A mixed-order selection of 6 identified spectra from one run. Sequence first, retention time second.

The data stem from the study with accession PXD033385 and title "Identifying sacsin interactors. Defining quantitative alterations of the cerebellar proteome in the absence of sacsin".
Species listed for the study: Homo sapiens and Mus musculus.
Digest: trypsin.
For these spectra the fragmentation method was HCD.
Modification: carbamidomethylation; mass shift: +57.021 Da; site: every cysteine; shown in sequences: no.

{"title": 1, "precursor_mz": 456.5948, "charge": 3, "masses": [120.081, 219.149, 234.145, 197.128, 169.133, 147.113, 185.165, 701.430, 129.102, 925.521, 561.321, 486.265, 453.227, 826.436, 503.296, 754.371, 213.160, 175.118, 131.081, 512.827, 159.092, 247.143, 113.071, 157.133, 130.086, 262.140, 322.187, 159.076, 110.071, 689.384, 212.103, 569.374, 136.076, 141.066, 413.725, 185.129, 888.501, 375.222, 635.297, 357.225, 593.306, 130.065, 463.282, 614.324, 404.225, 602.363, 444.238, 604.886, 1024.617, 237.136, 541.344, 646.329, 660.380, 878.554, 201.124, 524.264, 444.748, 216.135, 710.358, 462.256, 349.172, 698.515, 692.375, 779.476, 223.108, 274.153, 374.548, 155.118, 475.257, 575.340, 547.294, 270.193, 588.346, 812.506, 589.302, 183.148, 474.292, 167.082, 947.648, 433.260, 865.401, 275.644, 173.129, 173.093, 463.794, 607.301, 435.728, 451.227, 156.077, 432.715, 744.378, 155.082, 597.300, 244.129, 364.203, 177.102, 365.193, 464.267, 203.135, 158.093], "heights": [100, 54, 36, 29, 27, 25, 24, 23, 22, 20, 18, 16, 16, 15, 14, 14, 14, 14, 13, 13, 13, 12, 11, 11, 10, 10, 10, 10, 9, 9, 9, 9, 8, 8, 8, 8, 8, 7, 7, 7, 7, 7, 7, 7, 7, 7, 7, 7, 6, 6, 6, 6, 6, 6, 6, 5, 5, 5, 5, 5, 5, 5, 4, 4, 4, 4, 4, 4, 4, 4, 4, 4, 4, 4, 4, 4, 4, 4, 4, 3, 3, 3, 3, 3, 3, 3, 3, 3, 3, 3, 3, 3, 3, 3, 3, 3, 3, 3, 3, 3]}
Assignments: 147.11 (y1); 234.15 (y2); 349.17 (y3); 462.26 (y4); 575.34 (y5); 689.38 (y6); 826.44 (y7); 413.73 (y7(2+)); 925.52 (y8); 561.32 (y10(2+)); 374.55 (y10(3+)); 247.14 (b2); 129.10 (y1-H2O); 130.09 (y1-NH3); 216.14 (y2-H2O); 888.50 (b8-H2O); 219.15 (a2); 365.19 (internal HNL); 660.38 (internal PVVHNL); 110.07 (H immonium); 120.08 (F immonium)
Candidates, best first:
1. VFPVVHNLLDSK (near certain, 99%)
Recorded at 53.2 min

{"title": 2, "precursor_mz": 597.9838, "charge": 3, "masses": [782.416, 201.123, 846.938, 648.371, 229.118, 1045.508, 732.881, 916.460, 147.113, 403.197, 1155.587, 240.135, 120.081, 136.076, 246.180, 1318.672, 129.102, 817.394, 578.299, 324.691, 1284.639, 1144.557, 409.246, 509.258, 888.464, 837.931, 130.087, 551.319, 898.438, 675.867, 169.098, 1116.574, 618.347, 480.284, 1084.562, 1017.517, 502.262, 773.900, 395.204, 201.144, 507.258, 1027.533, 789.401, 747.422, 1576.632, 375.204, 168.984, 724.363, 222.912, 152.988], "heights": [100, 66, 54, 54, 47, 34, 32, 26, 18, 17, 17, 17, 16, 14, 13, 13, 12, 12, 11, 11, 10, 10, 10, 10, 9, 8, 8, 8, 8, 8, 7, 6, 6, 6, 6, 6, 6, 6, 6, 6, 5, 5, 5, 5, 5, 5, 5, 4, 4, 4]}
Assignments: 147.11 (y1); 246.18 (y2); 409.25 (y3); 480.28 (y4); 551.32 (y5); 648.37 (y6); 324.69 (y6(2+)); 618.35 (y11(2+)); 675.87 (y12(2+)); 732.88 (y13(2+)); 782.42 (y14(2+)); 846.94 (y15(2+)); 229.12 (b2); 898.44 (b8); 1045.51 (b9); 1144.56 (b10); 773.90 (b14(2+)); 129.10 (y1-H2O); 130.09 (y1-NH3); 724.36 (y13-NH3(2+)); 837.93 (y15-H2O(2+)); 201.12 (a2); 1017.52 (a9); 1116.57 (a10); 169.10 (internal PA); 240.14 (internal PAA); 403.20 (internal PAAY); 120.08 (F immonium); 136.08 (Y immonium)
Candidates, best first:
1. VEVNDRQGFVPAAYVK (near certain, 99%)
Recorded at 41.7 min

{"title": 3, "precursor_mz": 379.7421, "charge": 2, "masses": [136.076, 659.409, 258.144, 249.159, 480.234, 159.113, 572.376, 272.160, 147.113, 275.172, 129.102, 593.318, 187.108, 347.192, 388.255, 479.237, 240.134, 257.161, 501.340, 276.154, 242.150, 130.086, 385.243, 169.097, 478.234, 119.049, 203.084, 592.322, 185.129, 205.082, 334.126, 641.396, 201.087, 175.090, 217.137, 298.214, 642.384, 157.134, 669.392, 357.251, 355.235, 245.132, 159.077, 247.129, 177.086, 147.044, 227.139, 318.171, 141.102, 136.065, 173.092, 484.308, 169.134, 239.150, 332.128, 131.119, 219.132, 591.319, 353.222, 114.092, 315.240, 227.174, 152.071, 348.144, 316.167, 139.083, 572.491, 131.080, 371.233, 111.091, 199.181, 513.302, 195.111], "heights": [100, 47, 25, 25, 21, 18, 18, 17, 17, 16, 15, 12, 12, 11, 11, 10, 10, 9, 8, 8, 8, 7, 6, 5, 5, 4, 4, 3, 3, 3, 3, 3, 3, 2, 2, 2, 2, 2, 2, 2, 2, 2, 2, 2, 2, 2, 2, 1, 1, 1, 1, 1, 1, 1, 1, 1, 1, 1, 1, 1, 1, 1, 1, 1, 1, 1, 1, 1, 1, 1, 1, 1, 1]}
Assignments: 147.11 (y1); 275.17 (y2); 388.26 (y3); 501.34 (y4); 572.38 (y5); 659.41 (y6); 187.11 (b2); 258.14 (b3); 371.23 (b4); 484.31 (b5); 129.10 (y1-H2O); 130.09 (y1-NH3); 257.16 (y2-H2O); 641.40 (y6-H2O); 642.38 (y6-NH3); 169.10 (b2-H2O); 240.13 (b3-H2O); 353.22 (b4-H2O); 159.11 (a2); 272.16 (internal SAL); 298.21 (internal ALI); 355.24 (internal LIQ); 385.24 (internal SALI)
Candidates, best first:
1. VSALIQK (near certain, 99%)
Recorded at 21.3 min

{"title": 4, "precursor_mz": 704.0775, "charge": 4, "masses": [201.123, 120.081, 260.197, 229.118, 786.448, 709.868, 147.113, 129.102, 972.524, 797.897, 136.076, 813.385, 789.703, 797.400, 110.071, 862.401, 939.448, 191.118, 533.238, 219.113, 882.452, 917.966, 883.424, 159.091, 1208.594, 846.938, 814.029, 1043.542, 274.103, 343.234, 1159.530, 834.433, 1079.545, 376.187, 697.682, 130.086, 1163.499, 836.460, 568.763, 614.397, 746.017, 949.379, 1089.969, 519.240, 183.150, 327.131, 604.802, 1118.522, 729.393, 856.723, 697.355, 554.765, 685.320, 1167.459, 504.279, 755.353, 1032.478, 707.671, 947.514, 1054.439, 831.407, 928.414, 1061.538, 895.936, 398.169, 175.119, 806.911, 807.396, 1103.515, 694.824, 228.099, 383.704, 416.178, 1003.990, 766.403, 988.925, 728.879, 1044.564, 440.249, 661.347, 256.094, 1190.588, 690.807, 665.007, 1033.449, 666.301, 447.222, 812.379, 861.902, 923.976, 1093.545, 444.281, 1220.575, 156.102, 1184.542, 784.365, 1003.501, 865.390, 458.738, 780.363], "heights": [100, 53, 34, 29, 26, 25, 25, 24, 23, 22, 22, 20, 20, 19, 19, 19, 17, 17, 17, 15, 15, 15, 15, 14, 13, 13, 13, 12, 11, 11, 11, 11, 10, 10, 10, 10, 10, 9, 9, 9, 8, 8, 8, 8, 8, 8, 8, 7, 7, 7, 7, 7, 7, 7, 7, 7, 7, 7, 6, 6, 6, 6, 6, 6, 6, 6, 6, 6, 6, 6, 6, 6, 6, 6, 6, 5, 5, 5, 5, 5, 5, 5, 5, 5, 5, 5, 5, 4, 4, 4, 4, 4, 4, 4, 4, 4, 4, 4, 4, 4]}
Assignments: 147.11 (y1); 260.20 (y2); 836.46 (y7); 1079.55 (y9); 1208.59 (y10); 604.80 (y10(2+)); 661.35 (y11(2+)); 709.87 (y12(2+)); 831.41 (y14(2+)); 895.94 (y15(2+)); 939.45 (y16(2+)); 1003.50 (y17(2+)); 707.67 (y18(3+)); 1118.52 (y19(2+)); 746.02 (y19(3+)); 789.70 (y20(3+)); 813.39 (y21(3+)); 862.40 (y22(3+)); 229.12 (b2); 376.19 (b3); 447.22 (b4); 129.10 (y1-H2O); 130.09 (y1-NH3); 1061.54 (y9-H2O); 1190.59 (y10-H2O); 201.12 (a2); 191.12 (internal FA-CO); 219.11 (internal FA); 120.08 (F immonium); 136.08 (Y immonium)
Candidates, best first:
1. DIFAMDDKSENEPIENEAARYDLK (near certain, 99%)
Probably co-isolated: DGTAAVHFEHAWGDGVAVLR, 3+, precursor 703.35. Ions: 175.12 (y1); 274.10 (b3); 416.18 (b5); 614.40 (y6); 786.45 (y8); 928.41 (b9); 972.52 (y9)
Recorded at 55.9 min

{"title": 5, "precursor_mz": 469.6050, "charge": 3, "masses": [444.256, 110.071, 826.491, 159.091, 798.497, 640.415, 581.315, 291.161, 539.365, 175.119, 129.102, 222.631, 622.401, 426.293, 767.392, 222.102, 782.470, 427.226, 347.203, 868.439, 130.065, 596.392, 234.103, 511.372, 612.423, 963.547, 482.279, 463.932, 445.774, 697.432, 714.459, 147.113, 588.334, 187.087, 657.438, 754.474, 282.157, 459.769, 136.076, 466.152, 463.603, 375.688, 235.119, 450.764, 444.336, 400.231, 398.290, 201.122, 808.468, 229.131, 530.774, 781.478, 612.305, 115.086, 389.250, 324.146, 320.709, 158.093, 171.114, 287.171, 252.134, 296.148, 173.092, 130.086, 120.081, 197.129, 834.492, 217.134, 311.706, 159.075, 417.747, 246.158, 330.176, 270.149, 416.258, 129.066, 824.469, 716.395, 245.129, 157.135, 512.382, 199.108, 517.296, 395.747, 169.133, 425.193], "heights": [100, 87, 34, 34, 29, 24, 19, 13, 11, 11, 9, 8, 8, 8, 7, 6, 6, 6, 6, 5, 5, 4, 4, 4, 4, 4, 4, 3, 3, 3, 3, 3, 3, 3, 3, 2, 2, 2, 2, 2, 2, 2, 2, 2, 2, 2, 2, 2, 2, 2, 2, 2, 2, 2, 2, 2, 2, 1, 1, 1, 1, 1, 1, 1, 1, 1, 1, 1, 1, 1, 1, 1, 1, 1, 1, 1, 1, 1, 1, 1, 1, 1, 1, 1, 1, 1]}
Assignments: 175.12 (y1); 246.16 (y2); 347.20 (y3); 444.26 (y4); 222.63 (y4(2+)); 581.32 (y5); 291.16 (y5(2+)); 767.39 (y6); 868.44 (y7); 539.37 (b5); 640.42 (b6); 320.71 (b6(2+)); 826.49 (b7); 963.55 (b8); 482.28 (b8(2+)); 158.09 (y1-NH3); 229.13 (y2-NH3); 330.18 (y3-NH3); 427.23 (y4-NH3); 282.16 (y5-H2O(2+)); 375.69 (y6-NH3(2+)); 120.08 (b2-NH3(2+)); 622.40 (b6-H2O); 311.71 (b6-H2O(2+)); 511.37 (a5); 798.50 (a7); 463.60 (parent-H2O(3+)); 463.93 (parent-NH3(3+)); 171.11 (internal GI); 173.09 (internal TA); 199.11 (internal PT); 235.12 (internal HP); 296.15 (internal WH-CO); 324.15 (internal WH); 425.19 (internal TWH); 110.07 (H immonium); 159.09 (W immonium)
Candidates, best first:
1. RVGIITWHPTAR (near certain, 99%)
Recorded at 33.7 min

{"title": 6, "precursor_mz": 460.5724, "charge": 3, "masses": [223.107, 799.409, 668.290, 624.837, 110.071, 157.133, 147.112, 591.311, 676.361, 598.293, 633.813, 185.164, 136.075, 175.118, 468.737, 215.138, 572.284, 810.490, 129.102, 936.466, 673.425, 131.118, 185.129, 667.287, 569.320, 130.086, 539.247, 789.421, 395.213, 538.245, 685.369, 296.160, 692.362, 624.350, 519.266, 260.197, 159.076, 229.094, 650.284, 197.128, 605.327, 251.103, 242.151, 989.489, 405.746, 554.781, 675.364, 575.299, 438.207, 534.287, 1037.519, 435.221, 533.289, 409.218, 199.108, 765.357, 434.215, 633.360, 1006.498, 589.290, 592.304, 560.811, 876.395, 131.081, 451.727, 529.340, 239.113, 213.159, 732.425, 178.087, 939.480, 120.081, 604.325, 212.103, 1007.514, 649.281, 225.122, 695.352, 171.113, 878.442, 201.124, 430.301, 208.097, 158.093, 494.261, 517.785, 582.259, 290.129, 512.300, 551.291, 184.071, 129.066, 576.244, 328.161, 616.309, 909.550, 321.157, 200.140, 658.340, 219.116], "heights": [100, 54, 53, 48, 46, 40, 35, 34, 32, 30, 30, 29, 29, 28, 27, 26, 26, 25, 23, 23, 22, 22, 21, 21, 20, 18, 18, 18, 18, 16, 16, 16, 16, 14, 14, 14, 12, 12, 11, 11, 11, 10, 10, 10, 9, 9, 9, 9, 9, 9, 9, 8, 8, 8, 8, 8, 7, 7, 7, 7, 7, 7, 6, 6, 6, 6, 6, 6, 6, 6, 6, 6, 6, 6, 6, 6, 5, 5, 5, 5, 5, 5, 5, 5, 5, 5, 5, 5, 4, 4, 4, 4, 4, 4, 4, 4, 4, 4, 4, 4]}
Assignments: 175.12 (y1); 409.22 (y3); 572.28 (y4); 685.37 (y5); 799.41 (y6); 936.47 (y7); 468.74 (y7(2+)); 1037.52 (y8); 519.27 (y8(2+)); 554.78 (y9(2+)); 598.29 (y10(2+)); 633.81 (y11(2+)); 185.13 (b2); 695.35 (b7); 158.09 (y1-NH3); 321.16 (y2-NH3); 589.29 (y10-H2O(2+)); 157.13 (a2); 110.07 (H immonium); 136.08 (Y immonium)
Candidates, best first:
1. IASATHNIYAYR (near certain, 99%)
Recorded at 26.0 min